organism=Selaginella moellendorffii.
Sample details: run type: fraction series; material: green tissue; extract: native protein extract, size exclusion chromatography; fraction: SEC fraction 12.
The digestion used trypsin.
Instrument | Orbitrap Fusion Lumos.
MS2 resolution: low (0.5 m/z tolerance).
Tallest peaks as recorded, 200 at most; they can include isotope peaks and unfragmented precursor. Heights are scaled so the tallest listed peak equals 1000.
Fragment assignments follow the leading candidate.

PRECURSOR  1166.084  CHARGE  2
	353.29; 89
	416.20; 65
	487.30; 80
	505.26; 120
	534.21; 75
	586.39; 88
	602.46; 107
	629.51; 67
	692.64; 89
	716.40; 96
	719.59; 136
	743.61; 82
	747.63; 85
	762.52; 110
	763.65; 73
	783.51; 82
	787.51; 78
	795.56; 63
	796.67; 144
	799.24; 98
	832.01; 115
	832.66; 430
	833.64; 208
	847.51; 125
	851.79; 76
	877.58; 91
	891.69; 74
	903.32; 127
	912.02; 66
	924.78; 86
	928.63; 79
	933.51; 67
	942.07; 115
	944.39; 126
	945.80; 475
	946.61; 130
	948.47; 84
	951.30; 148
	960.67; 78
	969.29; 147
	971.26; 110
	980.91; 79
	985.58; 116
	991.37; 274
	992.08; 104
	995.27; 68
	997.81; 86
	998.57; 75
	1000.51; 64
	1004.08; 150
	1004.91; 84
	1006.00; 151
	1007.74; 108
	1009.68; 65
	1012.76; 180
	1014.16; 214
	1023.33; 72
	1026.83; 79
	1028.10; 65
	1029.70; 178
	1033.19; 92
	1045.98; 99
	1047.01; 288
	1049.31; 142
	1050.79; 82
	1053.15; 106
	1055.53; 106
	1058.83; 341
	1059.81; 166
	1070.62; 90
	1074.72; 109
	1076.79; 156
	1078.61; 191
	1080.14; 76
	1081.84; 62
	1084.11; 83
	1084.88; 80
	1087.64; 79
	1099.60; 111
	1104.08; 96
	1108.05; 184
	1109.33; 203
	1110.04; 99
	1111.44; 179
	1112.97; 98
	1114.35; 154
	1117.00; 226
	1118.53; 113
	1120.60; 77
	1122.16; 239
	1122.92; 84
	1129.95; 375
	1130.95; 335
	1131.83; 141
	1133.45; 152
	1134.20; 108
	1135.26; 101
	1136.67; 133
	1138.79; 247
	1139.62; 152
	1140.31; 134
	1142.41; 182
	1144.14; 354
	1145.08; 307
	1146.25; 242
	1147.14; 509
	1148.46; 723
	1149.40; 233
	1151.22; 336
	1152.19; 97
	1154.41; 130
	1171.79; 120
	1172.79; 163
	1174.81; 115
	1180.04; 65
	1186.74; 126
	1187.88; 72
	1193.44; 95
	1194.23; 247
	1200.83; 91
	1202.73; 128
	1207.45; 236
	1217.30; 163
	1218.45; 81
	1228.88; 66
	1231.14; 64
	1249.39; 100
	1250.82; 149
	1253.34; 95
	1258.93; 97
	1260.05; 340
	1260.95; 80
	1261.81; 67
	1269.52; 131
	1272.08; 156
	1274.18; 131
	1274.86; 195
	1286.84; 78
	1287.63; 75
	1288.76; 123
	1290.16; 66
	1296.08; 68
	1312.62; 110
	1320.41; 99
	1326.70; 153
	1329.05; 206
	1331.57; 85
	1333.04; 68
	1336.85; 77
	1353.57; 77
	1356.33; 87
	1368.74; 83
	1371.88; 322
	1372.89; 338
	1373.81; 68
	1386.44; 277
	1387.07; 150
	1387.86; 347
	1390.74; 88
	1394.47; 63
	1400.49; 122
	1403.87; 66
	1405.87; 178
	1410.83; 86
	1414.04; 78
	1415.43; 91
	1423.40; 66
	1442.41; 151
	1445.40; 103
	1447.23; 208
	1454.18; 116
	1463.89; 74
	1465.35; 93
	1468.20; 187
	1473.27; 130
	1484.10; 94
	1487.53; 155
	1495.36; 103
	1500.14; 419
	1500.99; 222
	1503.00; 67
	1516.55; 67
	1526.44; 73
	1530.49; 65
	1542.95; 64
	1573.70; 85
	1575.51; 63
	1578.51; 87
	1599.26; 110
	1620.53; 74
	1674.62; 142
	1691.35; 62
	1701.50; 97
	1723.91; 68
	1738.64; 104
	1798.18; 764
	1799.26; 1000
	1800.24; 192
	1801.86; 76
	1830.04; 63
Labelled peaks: 832.66 y7, 945.80 y8 +L, 1058.83 y9 +L, 1129.95 y10 +A, 1258.93 y11 +E, 1371.88 y12 +L, 1798.18 y16, 960.67 b8, 1202.73 b10 +LE, 1500.14 b13 +ALL, 928.63 y8-NH3, 743.61 b6-NH3 or y6-H2O, 833.64 y7 M+1, 946.61 y8 M+1, 1059.81 y9 M+1, 1130.95 y10 M+1, 1372.89 y12 M+1, 1799.26 y16 M+1
First choice: YQELPEAELEALLAQVEEEK
Posterior probability: 90%
Could also be: none
Formula: C103H163N23O38
Calculated monoisotopic mass: 2330.1529 Da
Matched intensity: 20%
Bonds covered: 7 of 19
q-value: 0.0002
Order taken from the database: Y1-L4, P5-E8, A14-K20